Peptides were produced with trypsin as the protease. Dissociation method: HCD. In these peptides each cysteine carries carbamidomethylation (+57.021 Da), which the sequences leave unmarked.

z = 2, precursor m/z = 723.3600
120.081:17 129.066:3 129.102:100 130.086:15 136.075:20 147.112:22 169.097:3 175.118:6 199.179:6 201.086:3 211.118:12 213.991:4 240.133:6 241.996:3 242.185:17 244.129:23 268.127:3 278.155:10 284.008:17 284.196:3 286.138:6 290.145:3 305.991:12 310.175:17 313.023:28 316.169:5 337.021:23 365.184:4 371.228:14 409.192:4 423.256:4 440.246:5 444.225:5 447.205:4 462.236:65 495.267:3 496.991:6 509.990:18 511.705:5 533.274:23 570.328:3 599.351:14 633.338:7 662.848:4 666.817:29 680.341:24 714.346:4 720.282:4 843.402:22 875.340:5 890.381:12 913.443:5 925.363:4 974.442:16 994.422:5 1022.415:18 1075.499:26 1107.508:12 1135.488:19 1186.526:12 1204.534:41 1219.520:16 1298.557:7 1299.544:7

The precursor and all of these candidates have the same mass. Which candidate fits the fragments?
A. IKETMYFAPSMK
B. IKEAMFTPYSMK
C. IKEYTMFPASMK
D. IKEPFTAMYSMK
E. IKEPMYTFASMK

A, i.e. IKETMYFAPSMK.

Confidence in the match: very strong
Assigned peaks: 129.102: y1-H2O; 462.236: y4; 1204.534: y10; 666.817: y11 2+; 1075.499: y9; 680.341: y6; 533.274: y5; 147.112: y1; 843.402: y7; 136.075: imm. Y; 120.081: imm. F; 242.185: b2; 974.442: y8; 130.086: y1-NH3; 371.228: b3; 1186.526: y10-H2O; 278.155: y2; 444.225: y4-H2O; 913.443: b7; 365.184: y3; 169.097: internal-AP